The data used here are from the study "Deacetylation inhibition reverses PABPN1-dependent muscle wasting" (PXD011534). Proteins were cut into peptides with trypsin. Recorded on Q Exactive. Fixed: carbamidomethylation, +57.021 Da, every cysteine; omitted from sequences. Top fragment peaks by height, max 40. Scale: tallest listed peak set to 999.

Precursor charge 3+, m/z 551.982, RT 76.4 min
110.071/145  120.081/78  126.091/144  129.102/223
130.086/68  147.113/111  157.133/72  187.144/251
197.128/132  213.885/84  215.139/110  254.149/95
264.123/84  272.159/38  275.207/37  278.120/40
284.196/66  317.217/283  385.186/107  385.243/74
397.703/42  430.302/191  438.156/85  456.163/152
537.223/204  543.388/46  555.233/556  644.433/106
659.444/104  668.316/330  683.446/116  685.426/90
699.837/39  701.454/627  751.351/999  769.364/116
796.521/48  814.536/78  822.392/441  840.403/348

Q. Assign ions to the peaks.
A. 110.071: immonium H, 126.091: immonium K(ac)-NH3, 129.102: y1-H2O, 130.086: y1-NH3, 147.113: y1, 187.144: internal LT-CO, 197.128: internal LT-H2O, 215.139: internal LT, 254.149: internal LGT-H2O, 272.159: internal LGT, 278.120: b5^2+, 284.196: internal LK(+42.01), 317.217: y2, 385.186: b7^2+, 385.243: internal VLTA, 430.302: y3, 438.156: b4-H2O, 456.163: b4, 537.223: b5-H2O, 543.388: y4, 555.233: b5, 644.433: y5, 668.316: b6, 683.446: y6-H2O, 701.454: y6, 751.351: b7-H2O, 769.364: b7, 796.521: y7-H2O, 814.536: y7, 822.392: b8-H2O, 840.403: b8

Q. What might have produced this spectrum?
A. HGCTVLTALGTILK(+42.01)K (99%)